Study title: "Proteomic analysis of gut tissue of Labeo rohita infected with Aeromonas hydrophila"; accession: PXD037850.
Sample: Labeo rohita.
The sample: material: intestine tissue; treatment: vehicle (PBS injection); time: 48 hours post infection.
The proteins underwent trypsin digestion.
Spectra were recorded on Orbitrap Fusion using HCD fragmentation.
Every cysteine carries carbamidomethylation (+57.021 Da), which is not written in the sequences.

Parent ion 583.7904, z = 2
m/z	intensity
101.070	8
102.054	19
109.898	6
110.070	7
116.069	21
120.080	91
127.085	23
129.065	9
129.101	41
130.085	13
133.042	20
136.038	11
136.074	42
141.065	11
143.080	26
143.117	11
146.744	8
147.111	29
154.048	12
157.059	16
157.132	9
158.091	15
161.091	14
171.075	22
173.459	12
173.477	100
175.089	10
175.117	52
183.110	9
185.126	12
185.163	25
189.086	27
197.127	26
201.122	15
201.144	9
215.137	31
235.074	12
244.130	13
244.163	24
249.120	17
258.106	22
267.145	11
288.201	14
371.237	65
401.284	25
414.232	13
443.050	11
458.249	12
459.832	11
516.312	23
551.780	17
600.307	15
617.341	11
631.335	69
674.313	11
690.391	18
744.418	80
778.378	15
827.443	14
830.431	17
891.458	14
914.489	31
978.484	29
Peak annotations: 175.117 -> y1 +R | 288.201 -> y2 +L | 401.284 -> y3 +I | 516.312 -> y4 +D | 631.335 -> y5 +D | 744.418 -> y6 +L | 891.458 -> y7 +M(ox) | 978.484 -> y8 +S | 189.086 -> b2 +ST | 158.091 -> y1-NH3 | 914.489 -> y8-CH4SO | 171.075 -> b2-H2O | 258.106 -> b3-H2O | 161.091 -> a2
Putative peptide: STSM(ox)LDDILR (0.99)
Modifications: oxidation on M4
Elemental formula: C47H83N13O19S
Mass error: +1.2 ppm
Matched intensity: 31%
Bond coverage: 8 of 9
Precursor neutral mass: 1165.566 Da
Residues the ladder does not order: S1-T2